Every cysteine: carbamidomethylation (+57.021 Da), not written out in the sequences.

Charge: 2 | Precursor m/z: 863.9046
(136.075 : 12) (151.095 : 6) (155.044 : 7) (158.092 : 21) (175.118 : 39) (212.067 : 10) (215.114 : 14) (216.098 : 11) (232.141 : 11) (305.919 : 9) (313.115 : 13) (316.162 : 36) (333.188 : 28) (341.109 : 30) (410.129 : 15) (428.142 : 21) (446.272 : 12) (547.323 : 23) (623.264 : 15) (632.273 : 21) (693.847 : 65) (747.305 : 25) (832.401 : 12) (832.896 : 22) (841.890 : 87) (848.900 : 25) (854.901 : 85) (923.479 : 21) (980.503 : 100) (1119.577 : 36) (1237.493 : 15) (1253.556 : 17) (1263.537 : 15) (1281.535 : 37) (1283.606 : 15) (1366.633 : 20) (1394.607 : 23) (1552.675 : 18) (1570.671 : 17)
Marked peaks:
175.118 → y1
232.141 → y2
333.188 → y3
446.272 → y4
547.323 → y5
923.479 → y9
980.503 → y10
693.847 → y13++
155.044 → b2
212.067 → b3
341.109 → b4
428.142 → b5
747.305 → b7
1281.535 → b13
1394.607 → b14
1552.675 → b16
158.092 → y1-NH3
215.114 → y2-NH3
316.162 → y3-NH3
1119.577 → y11-NH3
410.129 → b5-H2O
1263.537 → b13-H2O
632.273 → b13-H2O++
313.115 → a4
854.901 → precursor-H2O++
136.075 → imm Y
Sequences that fit:
1. GN(-17.03)GESYRGTSSTTITGR (0.70)

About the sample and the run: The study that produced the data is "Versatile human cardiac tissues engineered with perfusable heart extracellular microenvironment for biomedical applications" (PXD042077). The origin of the sample is Sus scrofa domesticus. Recorded for this sample: material: decellularized heart extracellular matrix hydrogel. For digestion, trypsin was used. Which instrument and fragmentation? Q Exactive HF and HCD.